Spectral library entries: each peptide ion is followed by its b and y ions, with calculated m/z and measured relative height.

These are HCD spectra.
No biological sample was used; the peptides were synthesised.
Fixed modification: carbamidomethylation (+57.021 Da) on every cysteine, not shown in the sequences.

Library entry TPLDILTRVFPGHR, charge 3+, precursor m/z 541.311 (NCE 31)
175.119; 10.0 "y1",
199.108; 17.0 "b2",
233.630; 3.0 "y4++",
312.192; 7.0 "b3",
369.199; 1.0 "y3",
427.219; 7.0 "b4",
434.749; 2.0 "y7++",
455.771; 6.0 "b8++",
466.252; 18.0 "y4",
485.272; 8.0 "y8++",
505.306; 4.0 "b9++",
540.303; 1.0 "b5",
541.815; 29.0 "y9++",
578.840; 2.0 "b10++",
598.357; 29.0 "y10++",
613.320; 5.0 "y5",
655.877; 96.0 "b12++",
712.412; 100.0 "y12++",
760.938; 27.0 "y13++"

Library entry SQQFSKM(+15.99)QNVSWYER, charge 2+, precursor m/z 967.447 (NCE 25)
175.119; 50.0 "y1",
216.098; 75.0 "b2",
344.156; 100.0 "b3",
467.225; 100.0 "y3",
491.225; 50.0 "b4",
578.257; 50.0 "b5",
653.304; 50.0 "y4",
706.352; 25.0 "b6",
722.338; 50.0 "y11++",
740.336; 100.0 "y5",
795.872; 50.0 "y12++",
839.405; 50.0 "y6",
859.901; 75.0 "y13++",
953.448; 50.0 "y7",
1081.506; 75.0 "y8",
1194.557; 50.0 "b10",
1228.542; 75.0 "y9",
1281.589; 25.0 "b11",
1356.636; 75.0 "y10",
1443.669; 75.0 "y11"

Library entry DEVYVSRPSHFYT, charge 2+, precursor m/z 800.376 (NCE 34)
245.077; 100.0 "b2",
344.145; 42.0 "b3",
430.197; 1.0 "y3",
507.209; 8.0 "b4",
547.275; 1.0 "y9++",
567.256; 2.0 "y4",
585.781; 22.0 "b10++",
606.277; 2.0 "b5",
628.807; 2.0 "y10++",
659.315; 7.0 "b11++",
678.341; 2.0 "y11++",
740.846; 2.0 "b12++",
751.341; 3.0 "y6",
849.410; 8.0 "b7",
907.442; 2.0 "y7",
994.474; 14.0 "y8",
1033.495; 9.0 "b9",
1093.542; 12.0 "y9",
1170.554; 12.0 "b10",
1256.606; 14.0 "y10",
1317.622; 1.0 "b11",
1355.674; 2.0 "y11"

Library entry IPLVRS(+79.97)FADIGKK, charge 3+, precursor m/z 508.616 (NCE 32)
147.113; 31.3 "y1",
211.144; 15.2 "b2",
275.208; 5.0 "y2",
332.229; 12.1 "y3",
389.727; 2.0 "y7++",
445.313; 39.4 "y4",
540.268; 2.0 "b9++",
551.276; 4.0 "y9++",
560.340; 12.1 "y5",
600.810; 22.2 "y10++",
631.377; 4.0 "y6",
705.879; 100.0 "y12++",
778.446; 7.1 "y7",
1079.529; 8.1 "b9"